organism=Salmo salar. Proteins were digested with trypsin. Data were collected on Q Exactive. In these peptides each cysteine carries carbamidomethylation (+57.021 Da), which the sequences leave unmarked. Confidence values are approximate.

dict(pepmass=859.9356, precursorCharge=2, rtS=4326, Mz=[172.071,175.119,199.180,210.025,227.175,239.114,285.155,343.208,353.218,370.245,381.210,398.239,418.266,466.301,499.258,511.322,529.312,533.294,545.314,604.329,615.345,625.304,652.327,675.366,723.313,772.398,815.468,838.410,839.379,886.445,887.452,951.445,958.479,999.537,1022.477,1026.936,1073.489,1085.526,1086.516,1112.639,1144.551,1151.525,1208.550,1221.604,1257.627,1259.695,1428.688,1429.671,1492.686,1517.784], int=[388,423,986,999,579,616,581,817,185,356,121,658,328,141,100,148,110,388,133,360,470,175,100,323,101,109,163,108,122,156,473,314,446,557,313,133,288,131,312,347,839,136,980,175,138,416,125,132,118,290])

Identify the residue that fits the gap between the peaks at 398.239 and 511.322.
Delta = 113.083; match: leucine or isoleucine (L/I) (residue mass 113.084).

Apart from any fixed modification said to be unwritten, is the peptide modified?
Yes. Present: oxidation on M9.

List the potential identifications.
1. IIGNIGEAM[Oxidation]EAADATVK (high, 99%)

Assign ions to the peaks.
418.266 is y4 | 533.294 is y5 | 604.329 is y6 | 675.366 is y7 | 951.445 is y9 | 1022.477 is y10 | 1151.525 is y11 | 1208.550 is y12 | 1492.686 is y15 | 227.175 is b2 | 398.239 is b4 | 511.322 is b5 | 887.452 is y9-CH4SO | 958.479 is y10-CH4SO | 1144.551 is y12-CH4SO | 1257.627 is y13-CH4SO | 1428.688 is y15-CH4SO | 381.210 is b4-NH3 | 199.180 is a2 | 370.245 is a4 | 285.155 is int IGN

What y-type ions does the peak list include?
y4, y5, y6, y7, y9, y10, y11, y12 and y15.